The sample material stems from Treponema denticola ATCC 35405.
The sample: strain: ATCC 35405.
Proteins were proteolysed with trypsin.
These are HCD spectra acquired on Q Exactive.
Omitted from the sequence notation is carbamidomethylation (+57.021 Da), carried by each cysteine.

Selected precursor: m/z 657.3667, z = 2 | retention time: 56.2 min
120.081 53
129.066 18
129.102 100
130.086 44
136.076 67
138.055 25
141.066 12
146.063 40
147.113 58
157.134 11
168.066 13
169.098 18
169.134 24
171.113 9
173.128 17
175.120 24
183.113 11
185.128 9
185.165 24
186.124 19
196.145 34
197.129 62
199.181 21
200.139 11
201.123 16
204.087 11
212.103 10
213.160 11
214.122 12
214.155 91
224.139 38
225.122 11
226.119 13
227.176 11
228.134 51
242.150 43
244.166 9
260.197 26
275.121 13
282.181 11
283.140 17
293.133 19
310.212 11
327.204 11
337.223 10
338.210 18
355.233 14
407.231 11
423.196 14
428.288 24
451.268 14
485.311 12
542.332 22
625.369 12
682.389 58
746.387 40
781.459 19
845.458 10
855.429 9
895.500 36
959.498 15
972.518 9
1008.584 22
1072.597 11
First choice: QLINVGM[+15.9949]GGPAIK - high, 99%
Modifications: oxidation on M7; Molecular formula: C57H100N16O17S; Calculated mass: 1312.7173 Da; Mass error: +1.2 ppm; Intensity explained: 52%; Bond coverage: 10 of 12; Source protein: TldD/PmbA family protein (TDE_1293, Q73N62); Measured neutral mass: 1312.719 Da
Assigned peaks: 129.102 -> y1-H2O; 130.086 -> y1-NH3; 147.113 -> y1; 212.103 -> internal GGP; 214.155 -> a2; 224.139 -> b2-H2O; 225.122 -> b2-NH3; 226.119 -> internal GPA; 242.150 -> b2; 260.197 -> y2; 282.181 -> internal PAI; 283.140 -> internal GGPA; 327.204 -> internal INV; 337.223 -> b3-H2O; 338.210 -> b3-NH3; 355.233 -> b3; 428.288 -> y4; 451.268 -> b4-H2O; 485.311 -> y5; 542.332 -> y6; 625.369 -> b6; 682.389 -> y8-CH4SO; 746.387 -> y8; 781.459 -> y9-CH4SO; 845.458 -> y9; 895.500 -> y10-CH4SO; 959.498 -> y10; 1008.584 -> y11-CH4SO